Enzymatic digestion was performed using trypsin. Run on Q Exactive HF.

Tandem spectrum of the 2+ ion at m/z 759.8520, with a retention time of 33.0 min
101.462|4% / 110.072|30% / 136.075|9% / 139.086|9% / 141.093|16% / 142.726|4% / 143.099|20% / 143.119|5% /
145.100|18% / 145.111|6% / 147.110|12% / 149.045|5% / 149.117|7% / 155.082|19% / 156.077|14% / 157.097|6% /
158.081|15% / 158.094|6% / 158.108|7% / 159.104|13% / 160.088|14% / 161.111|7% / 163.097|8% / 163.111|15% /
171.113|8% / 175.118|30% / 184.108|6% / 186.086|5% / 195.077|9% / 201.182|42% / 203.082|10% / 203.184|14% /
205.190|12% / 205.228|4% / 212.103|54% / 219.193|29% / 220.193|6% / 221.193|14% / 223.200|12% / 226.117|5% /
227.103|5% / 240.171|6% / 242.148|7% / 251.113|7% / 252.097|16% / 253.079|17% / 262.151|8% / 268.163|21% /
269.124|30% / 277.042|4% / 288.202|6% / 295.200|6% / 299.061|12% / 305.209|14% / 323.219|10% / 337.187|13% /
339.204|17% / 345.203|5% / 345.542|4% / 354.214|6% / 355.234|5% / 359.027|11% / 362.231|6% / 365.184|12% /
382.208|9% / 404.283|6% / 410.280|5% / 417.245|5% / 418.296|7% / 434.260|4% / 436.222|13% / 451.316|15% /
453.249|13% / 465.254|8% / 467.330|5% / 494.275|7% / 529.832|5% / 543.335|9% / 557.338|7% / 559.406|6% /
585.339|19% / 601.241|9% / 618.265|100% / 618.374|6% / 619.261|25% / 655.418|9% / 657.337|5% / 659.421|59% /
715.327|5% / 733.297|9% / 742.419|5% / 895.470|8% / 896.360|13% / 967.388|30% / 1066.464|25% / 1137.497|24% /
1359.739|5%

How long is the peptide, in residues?
Length: 14 residues.

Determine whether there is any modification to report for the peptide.
Yes, list carbamidomethylation on C12.

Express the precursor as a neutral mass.
The calculation (m/z − 1.00728) × 2 returns 1517.689 Da.

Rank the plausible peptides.
#1 NPGLAVAYDGPC[Carbamidomethyl]ER (99%)

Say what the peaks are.
m/z 136.08: immonium Y
m/z 158.09: y1-NH3
m/z 175.12: y1
m/z 184.11: a2
m/z 195.08: b2-NH3
m/z 212.10: b2
m/z 242.15: internal-GLA
m/z 251.11: b3-H2O
m/z 252.10: b3-NH3
m/z 268.16: internal-PGL
m/z 269.12: b3
m/z 339.20: internal-PGLA
m/z 354.21: a4
m/z 355.23: internal-LAVA
m/z 365.18: b4-NH3
m/z 382.21: b4
m/z 436.22: b5-NH3
m/z 453.25: b5
m/z 601.24: y5-NH3
m/z 618.27: y5
m/z 733.30: y6
m/z 896.36: y7
m/z 967.39: y8
m/z 1066.46: y9
m/z 1137.50: y10

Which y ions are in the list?
y1, y5, y6, y7, y8, y9 and y10.